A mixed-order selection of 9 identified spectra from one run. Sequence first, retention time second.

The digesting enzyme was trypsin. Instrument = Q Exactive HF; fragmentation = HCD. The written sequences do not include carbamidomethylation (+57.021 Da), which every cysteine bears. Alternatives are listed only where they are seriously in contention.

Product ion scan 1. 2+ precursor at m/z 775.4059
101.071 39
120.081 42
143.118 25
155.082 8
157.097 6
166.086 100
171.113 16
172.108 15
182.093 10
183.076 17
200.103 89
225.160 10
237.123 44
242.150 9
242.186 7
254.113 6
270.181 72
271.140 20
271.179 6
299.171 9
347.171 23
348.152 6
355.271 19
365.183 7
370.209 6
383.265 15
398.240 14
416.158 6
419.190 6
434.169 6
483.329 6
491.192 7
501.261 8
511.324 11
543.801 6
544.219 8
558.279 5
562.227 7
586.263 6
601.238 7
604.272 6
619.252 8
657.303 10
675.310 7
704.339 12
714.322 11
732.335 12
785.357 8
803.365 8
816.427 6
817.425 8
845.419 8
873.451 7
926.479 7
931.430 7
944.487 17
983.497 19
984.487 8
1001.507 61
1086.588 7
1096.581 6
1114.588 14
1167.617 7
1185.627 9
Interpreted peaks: 101.071 immonium Q, 120.081 immonium F, 143.118 GI-CO internal, 157.097 b2, 166.086 y1, 171.113 GI internal, 172.108 AQ-CO internal, 200.103 AQ internal, 237.123 y2, 242.150 IGA internal, 242.186 a3, 270.181 b3, 271.140 AQA internal, 299.171 IGAG internal, 347.171 y3-H2O, 348.152 y3-NH3, 355.271 a4, 365.183 y3, 370.209 GIAQ internal, 383.265 b4, 419.190 y4-NH3, 483.329 a6, 511.324 b6, 816.427 b9, 817.425 y9-CH4SO, 873.451 b10, 926.479 b11-H2O, 944.487 b11, 983.497 b12-H2O, 1001.507 b12, 1096.581 b13-H2O, 1114.588 b13, 1167.617 b14-H2O, 1185.627 b14
Rank 1: VGIIGAGTM(ox)GAGIAQAF
Assignment confidence: 99%
Elution time: 50.1 minutes

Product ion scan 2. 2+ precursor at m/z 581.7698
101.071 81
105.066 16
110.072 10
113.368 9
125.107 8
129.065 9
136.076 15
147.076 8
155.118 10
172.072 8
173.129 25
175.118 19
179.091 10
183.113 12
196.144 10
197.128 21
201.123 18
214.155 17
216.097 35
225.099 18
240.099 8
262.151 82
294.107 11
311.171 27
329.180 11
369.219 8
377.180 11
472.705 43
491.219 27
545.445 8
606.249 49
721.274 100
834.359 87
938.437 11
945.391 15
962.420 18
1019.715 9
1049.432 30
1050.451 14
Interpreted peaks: 101.071 immonium Q, 173.129 a2, 175.118 y1, 183.113 b2-H2O, 201.123 b2, 216.097 SQ internal, 262.151 y2, 311.171 b3-H2O, 329.180 b3, 377.180 y3, 472.705 y8-H2O^2+, 491.219 y4, 606.249 y5, 721.274 y6, 834.359 y7, 945.391 y8-NH3, 962.420 y8, 1049.432 y9
Rank 1: LSQLDDNDSR
Assignment confidence: 99%
Elution time: 14.1 minutes

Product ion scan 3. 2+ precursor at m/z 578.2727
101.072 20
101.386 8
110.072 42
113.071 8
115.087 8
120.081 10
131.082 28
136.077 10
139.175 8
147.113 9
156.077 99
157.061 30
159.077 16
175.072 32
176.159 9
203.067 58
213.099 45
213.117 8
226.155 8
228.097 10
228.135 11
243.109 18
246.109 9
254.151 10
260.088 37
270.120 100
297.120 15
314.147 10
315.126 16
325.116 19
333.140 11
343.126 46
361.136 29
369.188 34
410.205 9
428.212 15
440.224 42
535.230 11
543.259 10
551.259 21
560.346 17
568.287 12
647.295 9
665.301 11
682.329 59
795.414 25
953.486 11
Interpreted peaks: 101.072 immonium Q, 110.072 immonium H, 131.082 GT-CO internal, 156.077 y1, 159.077 GT internal, 175.072 a2, 203.067 b2, 213.099 y2, 228.135 IN internal, 243.109 NQ internal, 260.088 b3, 270.120 y3, 314.147 NQA internal, 333.140 a4, 343.126 b4-H2O, 361.136 b4, 369.188 y4, 440.224 y5, 551.259 y6-NH3, 568.287 y6, 665.301 y7-NH3, 682.329 y7, 795.414 y8, 953.486 y10
Rank 1: SDGTINQAVGGH
Assignment confidence: 99%
Elution time: 16.1 minutes

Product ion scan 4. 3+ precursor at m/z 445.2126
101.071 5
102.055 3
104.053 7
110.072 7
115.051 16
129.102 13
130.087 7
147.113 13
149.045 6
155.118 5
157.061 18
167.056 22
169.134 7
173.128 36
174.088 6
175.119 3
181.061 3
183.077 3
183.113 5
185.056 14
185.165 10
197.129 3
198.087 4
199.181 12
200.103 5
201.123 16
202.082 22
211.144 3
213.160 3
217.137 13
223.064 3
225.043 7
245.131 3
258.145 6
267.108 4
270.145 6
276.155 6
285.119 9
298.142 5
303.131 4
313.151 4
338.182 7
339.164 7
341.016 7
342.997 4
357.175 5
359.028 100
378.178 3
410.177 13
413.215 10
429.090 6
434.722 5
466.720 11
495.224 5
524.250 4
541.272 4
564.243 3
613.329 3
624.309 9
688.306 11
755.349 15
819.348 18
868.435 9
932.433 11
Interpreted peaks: 101.071 immonium Q, 102.055 immonium E, 104.053 immonium M, 110.072 immonium H, 129.102 y1-H2O, 130.087 y1-NH3, 147.113 y1, 174.088 a2, 185.056 b2-NH3, 202.082 b2, 258.145 y2-H2O, 276.155 y2, 285.119 b3-H2O, 303.131 b3, 378.178 y6-CH4SO^2+, 410.177 y6^2+, 413.215 y3, 434.722 y7-CH4SO^2+, 466.720 y7^2+, 524.250 y4-NH3, 541.272 y4, 624.309 y5-CH4SO, 688.306 y5, 755.349 y6-CH4SO, 819.348 y6, 868.435 y7-CH4SO, 932.433 y7
Rank 1: SNTVIMM(ox)QHEK
Assignment confidence: 98%
Elution time: 12.6 minutes

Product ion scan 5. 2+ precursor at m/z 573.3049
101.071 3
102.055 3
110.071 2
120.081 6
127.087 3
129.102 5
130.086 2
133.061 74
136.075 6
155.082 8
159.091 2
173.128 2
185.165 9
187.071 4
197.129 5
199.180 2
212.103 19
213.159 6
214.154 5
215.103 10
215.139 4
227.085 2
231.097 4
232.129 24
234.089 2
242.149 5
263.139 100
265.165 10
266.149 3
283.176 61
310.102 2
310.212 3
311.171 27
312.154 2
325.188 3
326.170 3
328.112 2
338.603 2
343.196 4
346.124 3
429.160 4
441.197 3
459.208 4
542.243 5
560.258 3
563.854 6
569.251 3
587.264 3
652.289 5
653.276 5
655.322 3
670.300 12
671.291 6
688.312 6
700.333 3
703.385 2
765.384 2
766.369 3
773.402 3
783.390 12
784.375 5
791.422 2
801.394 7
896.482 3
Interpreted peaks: 101.071 a1, 102.055 immonium E, 133.061 y1, 214.154 a2, 215.103 y2-NH3, 232.129 y2, 242.149 b2, 325.188 b3-H2O, 326.170 b3-NH3, 328.112 TED-H2O internal, 343.196 b3, 346.124 TED internal, 459.208 LTED internal, 569.251 b5-H2O, 587.264 b5, 670.300 b6-H2O, 671.291 b6-NH3, 688.312 b6, 773.402 a7, 783.390 b7-H2O, 784.375 b7-NH3, 801.394 b7
Rank 1: QLTEDTIIVN
Assignment confidence: 99%
Elution time: 37.1 minutes

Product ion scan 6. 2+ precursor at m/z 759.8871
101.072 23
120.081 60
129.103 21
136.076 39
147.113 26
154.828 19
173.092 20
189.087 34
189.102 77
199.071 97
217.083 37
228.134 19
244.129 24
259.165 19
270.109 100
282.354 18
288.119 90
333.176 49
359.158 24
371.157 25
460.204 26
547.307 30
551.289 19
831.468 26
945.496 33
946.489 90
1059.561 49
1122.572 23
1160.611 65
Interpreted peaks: 129.103 y1-H2O, 147.113 y1, 173.092 TA internal, 189.087 a2, 199.071 b2-H2O, 217.083 b2, 228.134 NL internal, 244.129 TAA internal, 270.109 b3-H2O, 288.119 b3, 333.176 y3, 359.158 b4, 460.204 b5, 547.307 y5, 831.468 y8, 946.489 y9, 1059.561 y10, 1160.611 y11
Rank 1: DTAATLN(deam)GNLTIGEK
Assignment confidence: 95%
Elution time: 32.7 minutes

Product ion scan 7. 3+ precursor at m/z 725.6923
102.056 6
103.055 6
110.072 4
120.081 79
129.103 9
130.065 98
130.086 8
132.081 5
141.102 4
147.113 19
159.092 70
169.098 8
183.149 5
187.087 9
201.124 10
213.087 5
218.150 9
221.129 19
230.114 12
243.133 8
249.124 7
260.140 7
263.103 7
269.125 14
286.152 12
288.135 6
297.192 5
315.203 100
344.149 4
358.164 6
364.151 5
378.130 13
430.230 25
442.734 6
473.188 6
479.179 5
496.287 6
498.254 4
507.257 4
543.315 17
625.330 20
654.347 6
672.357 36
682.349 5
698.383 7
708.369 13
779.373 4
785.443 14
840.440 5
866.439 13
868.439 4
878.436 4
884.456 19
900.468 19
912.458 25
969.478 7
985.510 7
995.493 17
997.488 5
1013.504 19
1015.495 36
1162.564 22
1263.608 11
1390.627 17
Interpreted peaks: 102.056 a1, 120.081 immonium F, 129.103 y1-H2O, 130.086 y1-NH3, 141.102 PA-CO internal, 147.113 y1, 159.092 immonium W, 169.098 PA internal, 201.124 y2-NH3, 213.087 DP internal, 218.150 y2, 221.129 TF-CO internal, 243.133 IE internal, 249.124 TF internal, 260.140 TW-CO internal, 263.103 FD internal, 269.125 b2-NH3, 286.152 b2, 288.135 TW internal, 297.192 y3-H2O, 315.203 y3, 358.164 DIE internal, 364.151 TFD internal, 378.130 FDD internal, 430.230 y4, 473.188 DDIE internal, 479.179 TFDD internal, 496.287 b4, 498.254 b8-H2O^2+, 507.257 b8^2+, 543.315 y5, 625.330 b5, 654.347 y6-H2O, 672.357 y6, 708.369 b6-H2O, 785.443 y7, 900.468 y8, 912.458 b7, 985.510 a8, 995.493 b8-H2O, 997.488 y9-H2O, 1013.504 b8, 1015.495 y9, 1162.564 y10, 1263.608 y11, 1390.627 b11
Rank 1: ERPIETWTFDDIEIDPAK
Assignment confidence: 99%
Elution time: 49.5 minutes

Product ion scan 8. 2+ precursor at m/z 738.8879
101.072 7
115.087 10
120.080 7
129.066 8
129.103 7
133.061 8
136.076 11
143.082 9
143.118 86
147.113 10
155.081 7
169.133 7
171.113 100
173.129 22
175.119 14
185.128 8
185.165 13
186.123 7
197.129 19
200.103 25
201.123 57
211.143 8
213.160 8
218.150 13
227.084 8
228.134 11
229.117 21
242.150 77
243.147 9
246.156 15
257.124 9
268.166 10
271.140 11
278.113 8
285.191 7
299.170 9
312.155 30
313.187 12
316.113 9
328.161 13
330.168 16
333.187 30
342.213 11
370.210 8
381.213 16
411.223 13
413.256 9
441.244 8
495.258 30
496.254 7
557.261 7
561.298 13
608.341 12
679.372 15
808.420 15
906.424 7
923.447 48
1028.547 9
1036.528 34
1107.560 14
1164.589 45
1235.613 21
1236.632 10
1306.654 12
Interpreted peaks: 101.072 AG-CO internal, 115.087 AA-CO internal, 129.066 AG internal, 129.103 y1-H2O, 136.076 immonium Y, 143.082 AA internal, 143.118 a2, 147.113 y1, 171.113 b2, 185.128 IA internal, 200.103 AAG internal, 201.123 y2-NH3, 218.150 y2, 228.134 IN internal, 229.117 LD internal, 242.150 b3, 271.140 AAGA internal, 278.113 NY internal, 285.191 a4, 299.170 AIN internal, 313.187 b4, 316.113 DEA internal, 342.213 a5, 370.210 b5, 381.213 y3, 441.244 b6, 495.258 y4, 608.341 y5, 679.372 y6, 808.420 y7, 906.424 y8-NH3, 923.447 y8, 1036.528 y9, 1107.560 y10, 1164.589 y11, 1235.613 y12, 1306.654 y13
Rank 1: GIAAGALDEAINYAK
Assignment confidence: 99%
Elution time: 47.0 minutes

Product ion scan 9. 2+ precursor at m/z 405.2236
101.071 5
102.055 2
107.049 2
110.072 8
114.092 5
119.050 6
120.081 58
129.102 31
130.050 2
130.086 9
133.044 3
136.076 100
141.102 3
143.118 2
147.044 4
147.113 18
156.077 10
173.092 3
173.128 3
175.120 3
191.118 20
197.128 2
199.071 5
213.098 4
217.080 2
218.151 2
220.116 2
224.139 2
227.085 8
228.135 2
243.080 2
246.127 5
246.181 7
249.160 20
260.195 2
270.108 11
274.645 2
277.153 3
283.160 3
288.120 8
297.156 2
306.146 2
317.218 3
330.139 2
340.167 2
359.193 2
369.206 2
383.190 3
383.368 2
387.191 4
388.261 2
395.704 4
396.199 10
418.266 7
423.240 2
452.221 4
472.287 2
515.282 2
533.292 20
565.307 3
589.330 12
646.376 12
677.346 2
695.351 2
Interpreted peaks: 129.102 y1-H2O, 130.086 y1-NH3, 136.076 immonium Y, 147.113 y1, 173.092 TA internal, 199.071 DT-H2O internal, 217.080 DT internal, 246.181 y2, 249.160 a2, 270.108 DTA-H2O internal, 277.153 b2, 288.120 DTA internal, 317.218 y3, 418.266 y4, 515.282 y5-H2O, 533.292 y5, 646.376 y6
Rank 1: YLDTAVK
Assignment confidence: 99%
Elution time: 17.6 minutes